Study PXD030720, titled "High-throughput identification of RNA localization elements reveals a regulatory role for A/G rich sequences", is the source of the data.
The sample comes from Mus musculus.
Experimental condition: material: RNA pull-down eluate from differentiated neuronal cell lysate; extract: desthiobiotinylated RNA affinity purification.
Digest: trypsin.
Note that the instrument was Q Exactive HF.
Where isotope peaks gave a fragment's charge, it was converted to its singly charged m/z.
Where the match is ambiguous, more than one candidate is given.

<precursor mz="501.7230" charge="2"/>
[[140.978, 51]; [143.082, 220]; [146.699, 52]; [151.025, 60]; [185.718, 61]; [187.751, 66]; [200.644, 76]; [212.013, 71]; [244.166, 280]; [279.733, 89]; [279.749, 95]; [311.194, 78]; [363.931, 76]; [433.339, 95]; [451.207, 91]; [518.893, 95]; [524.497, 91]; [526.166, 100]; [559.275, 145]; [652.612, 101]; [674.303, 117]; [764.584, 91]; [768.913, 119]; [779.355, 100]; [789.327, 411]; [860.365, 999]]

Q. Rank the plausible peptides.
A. AAADDGEEPK
Confidence: 0.99
Competing matches: none in contention

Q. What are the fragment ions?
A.
244.166,y2
559.275,y5
674.303,y6
789.327,y7
860.365,y8
143.082,b2

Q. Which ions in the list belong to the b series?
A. b2.

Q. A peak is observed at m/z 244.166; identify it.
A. At m/z 244.166 the ion is y2, which denotes the last 2 residues (PK), charge 1+.

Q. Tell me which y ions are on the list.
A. y2, y5, y6, y7 and y8.